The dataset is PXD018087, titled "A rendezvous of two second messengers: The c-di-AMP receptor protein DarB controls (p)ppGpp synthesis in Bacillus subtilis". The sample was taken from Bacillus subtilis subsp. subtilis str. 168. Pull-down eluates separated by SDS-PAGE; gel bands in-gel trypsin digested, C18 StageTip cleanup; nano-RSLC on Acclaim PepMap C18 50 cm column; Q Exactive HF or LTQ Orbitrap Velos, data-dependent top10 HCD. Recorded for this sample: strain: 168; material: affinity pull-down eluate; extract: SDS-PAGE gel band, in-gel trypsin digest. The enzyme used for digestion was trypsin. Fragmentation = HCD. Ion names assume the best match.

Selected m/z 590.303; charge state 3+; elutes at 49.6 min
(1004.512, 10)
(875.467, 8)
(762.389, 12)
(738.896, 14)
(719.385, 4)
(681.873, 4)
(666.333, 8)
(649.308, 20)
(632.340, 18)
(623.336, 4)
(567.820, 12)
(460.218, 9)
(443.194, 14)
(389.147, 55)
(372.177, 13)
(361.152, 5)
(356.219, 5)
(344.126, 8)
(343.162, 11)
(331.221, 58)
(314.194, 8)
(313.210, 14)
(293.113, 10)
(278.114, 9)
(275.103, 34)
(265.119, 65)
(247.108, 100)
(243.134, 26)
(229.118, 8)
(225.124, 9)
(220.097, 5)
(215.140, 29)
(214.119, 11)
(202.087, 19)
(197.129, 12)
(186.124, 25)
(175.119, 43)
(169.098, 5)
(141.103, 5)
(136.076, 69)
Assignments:
- imm Y, 136.08
- a(2), 265.12
- y(2), 331.22
- b(3)-H2O, 389.15
- y(1), 175.12
- b(2)-H2O, 275.10
- internal EI-CO, 215.14
- internal EI, 243.13
- internal NV-CO, 186.12
- y(5)-NH3, 649.31
- y(10) 2+, 632.34
- y(12) 2+, 738.90
- y(2)-H2O, 313.21
- internal EIE, 372.18
- y(9) 2+, 567.82
- y(6)-NH3, 762.39
- internal NV, 214.12
- internal NVE, 343.16
- b(2), 293.11
- y(8)-NH3, 1004.51
- internal YN, 278.11
- internal EI-H2O, 225.12
- y(2)-NH3, 314.19
- internal VE, 229.12
- y(7)-NH3, 875.47
- y(5), 666.33
- internal IEI, 356.22
- y(11) 2+, 681.87
- y(10)-H2O 2+, 623.34
Matches:
#1 EYNVEIEILGYDRR | very strong, 99%
Chemical formula: C78H121N21O26; Cleavages seen: 7 of 13; Protein match: GTP pyrophosphokinase (relA, O54408); Location: 656-669; Stretches of unproven order: E1-Y2, I6-L9, G10-D12